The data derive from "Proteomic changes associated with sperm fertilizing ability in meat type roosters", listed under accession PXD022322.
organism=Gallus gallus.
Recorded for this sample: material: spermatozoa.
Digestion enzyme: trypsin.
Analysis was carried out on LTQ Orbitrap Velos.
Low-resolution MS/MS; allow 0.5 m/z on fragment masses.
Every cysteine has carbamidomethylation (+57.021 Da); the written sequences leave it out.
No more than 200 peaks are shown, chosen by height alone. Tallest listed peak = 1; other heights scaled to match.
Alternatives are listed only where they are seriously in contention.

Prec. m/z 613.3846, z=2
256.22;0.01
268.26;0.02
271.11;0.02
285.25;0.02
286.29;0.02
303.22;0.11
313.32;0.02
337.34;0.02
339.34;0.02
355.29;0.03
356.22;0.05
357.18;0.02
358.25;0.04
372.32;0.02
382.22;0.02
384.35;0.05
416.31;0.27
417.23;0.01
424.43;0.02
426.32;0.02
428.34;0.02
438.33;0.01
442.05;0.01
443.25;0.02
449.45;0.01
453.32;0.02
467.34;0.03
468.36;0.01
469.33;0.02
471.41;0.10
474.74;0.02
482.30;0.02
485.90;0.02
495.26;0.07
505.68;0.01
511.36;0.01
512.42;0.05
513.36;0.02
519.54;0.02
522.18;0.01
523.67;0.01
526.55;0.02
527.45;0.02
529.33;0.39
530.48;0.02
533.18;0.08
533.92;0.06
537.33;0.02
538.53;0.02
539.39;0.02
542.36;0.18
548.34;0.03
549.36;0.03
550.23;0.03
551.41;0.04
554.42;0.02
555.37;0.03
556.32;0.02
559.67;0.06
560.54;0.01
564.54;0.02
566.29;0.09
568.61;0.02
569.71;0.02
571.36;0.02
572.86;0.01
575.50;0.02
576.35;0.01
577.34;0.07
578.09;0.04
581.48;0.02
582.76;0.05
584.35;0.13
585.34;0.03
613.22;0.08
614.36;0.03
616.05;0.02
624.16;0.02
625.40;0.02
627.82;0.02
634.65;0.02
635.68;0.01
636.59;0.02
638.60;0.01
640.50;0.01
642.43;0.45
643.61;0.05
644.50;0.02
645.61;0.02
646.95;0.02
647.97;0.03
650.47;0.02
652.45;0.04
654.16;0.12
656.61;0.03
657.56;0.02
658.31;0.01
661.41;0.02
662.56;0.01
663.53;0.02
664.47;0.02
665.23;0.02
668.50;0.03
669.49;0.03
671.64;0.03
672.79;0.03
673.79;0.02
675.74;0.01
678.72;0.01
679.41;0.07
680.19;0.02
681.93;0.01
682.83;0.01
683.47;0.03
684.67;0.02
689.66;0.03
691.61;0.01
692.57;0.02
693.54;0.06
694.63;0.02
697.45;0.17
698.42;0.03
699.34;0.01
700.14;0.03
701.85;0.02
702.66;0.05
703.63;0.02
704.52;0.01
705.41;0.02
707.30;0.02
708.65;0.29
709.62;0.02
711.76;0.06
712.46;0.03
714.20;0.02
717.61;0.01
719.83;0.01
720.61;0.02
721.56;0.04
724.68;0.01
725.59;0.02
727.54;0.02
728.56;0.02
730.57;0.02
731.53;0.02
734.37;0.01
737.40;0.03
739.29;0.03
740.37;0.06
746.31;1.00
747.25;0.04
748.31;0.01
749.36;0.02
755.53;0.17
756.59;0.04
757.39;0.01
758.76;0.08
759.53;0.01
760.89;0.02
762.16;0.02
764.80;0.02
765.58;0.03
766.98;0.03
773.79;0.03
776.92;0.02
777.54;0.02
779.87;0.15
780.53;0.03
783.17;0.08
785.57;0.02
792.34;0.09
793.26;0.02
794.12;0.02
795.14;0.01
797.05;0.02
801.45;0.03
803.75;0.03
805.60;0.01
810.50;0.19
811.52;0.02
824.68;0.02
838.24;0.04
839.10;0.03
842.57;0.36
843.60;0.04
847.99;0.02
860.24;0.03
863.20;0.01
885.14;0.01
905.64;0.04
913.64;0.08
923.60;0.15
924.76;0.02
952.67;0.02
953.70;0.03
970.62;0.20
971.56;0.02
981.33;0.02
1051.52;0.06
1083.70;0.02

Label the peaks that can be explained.
y2 at 303.22, a5 at 356.22, y3 at 416.31, y3 M+1 at 417.23, b6 at 471.41, y4 at 529.33, y4 M+1 at 530.48, y10^2 at 542.36, b7-H2O at 566.29, b7 at 584.35, b7 M+1 at 585.34, y5-NH3 at 625.40, y5 at 642.43, y5 M+1 at 643.61, b8-H2O at 679.41, b8 at 697.45, b8 M+1 at 698.42, y6 at 755.53, y6 M+1 at 756.59, b9 at 810.50, b9 M+1 at 811.52, y7 at 842.57, y7 M+1 at 843.60, b10-H2O at 905.64, y8 at 913.64, b10 at 923.60, b10 M+1 at 924.76, y9 at 970.62, y9 M+1 at 971.56

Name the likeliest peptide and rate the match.
AALGASLLLLQR
Probability correct: 99%

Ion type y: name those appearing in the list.
y2, y3, y4, y5, y6, y7, y8, y9 and y10.

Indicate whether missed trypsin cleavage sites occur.
Count: 0.